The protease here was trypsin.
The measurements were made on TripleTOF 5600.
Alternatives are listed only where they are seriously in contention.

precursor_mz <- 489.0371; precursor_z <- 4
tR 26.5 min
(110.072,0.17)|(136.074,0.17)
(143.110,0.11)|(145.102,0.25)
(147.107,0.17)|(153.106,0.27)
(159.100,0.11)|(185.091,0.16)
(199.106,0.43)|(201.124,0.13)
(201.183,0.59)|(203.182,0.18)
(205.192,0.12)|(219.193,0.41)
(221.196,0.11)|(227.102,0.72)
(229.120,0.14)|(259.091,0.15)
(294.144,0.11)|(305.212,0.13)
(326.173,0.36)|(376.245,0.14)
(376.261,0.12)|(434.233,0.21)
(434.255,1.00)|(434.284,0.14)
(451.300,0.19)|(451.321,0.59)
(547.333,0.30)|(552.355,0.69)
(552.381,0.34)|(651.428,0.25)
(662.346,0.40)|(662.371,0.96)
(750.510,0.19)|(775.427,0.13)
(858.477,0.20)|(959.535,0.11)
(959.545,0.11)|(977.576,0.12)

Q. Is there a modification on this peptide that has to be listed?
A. Yes, the following: an iTRAQ 8-plex tag on the N-terminus and an iTRAQ 8-plex tag on K12.

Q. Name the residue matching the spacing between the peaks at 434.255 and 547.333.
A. Delta = 113.078; match: leucine or isoleucine (L/I) (residue mass 113.084).

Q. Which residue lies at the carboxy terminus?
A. K = lysine.

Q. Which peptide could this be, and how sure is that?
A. [iTRAQ8plex]-ELDLTTPEVVTK[iTRAQ8plex], probability 99%

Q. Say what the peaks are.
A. 434.255 = b1, 662.371 = b3, 552.355 = y2, 451.321 = y1, 326.173 = internal PEV, 547.333 = b2, 651.428 = y3, 858.477 = b5-H2O, 750.510 = y4, 434.284 = y1-NH3, 305.212 = cleaved tag, 959.535 = b6-H2O

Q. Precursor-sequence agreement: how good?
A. Compared with the calculated m/z (489.0396), the error amounts to -5.0 ppm.

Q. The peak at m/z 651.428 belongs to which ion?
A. Peak m/z 651.428 -> y3: the last 3 residues (VTK), charge 1+.

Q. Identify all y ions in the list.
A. y1, y2, y3 and y4.

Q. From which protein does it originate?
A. ERBB-3 BINDING PROTEIN 1 (Ahy_A02g006661, A0A445AKL9), residues 10 to 21.